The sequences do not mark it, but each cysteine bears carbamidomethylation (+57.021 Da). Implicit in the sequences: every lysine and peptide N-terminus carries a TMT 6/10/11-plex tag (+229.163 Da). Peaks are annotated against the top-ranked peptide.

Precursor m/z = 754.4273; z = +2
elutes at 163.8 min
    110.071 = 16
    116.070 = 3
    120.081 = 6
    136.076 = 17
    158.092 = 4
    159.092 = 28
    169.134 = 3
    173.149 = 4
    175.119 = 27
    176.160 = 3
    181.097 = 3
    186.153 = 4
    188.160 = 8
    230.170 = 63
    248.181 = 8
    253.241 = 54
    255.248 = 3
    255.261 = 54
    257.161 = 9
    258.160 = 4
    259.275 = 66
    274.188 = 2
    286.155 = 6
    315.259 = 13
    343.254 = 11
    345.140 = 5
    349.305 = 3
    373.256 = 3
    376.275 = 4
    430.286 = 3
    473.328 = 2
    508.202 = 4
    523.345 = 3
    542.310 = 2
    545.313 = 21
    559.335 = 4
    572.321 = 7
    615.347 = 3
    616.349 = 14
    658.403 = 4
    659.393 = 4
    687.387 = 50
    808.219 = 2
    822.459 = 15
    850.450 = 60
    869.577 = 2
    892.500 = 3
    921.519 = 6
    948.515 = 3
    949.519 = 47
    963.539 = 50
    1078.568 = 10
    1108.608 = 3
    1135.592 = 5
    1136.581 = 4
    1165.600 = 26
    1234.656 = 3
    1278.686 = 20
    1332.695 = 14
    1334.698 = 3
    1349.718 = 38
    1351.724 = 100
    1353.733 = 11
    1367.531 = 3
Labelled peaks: imm(Y) = 136.076 | y(1)-17 = 158.092 | imm(W) = 159.092 | y(1) = 175.119 | tag ion = 230.170 | y(2)-17 = 257.161 | internal VW-28 = 258.160 | y(2) = 274.188 | internal VW = 286.155 | a(1) = 315.259 | b(1) = 343.254 | internal SDAA = 345.140 | y(3) = 373.256 | b(2) = 430.286 | y(4)-17 = 542.310 | b(3) = 545.313 | y(4) = 559.335 | b(4) = 616.349 | y(5) = 658.403 | a(5) = 659.393 | b(5) = 687.387 | a(6) = 822.459 | b(6) = 850.450 | y(7) = 892.500 | a(7) = 921.519 | b(7) = 949.519 | y(8) = 963.539 | y(9) = 1078.568 | b(8) = 1135.592 | y(10) = 1165.600 | b(9) = 1234.656
Top hit: LSDAAYVWVVR
Chance of being right: 99%
Modified residues: only the fixed ones | Formula: C68[13C]4H111N16[15N]O18 | Calculated mass: 1506.8398 Da | Mass error: +0.2 ppm | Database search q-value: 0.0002

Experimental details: Sample species: Mytilus galloprovincialis. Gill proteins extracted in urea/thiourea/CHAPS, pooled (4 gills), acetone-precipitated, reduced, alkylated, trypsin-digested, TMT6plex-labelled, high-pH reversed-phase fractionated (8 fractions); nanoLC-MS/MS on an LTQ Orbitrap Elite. Protease: trypsin. Instrument for these spectra: LTQ Orbitrap Elite.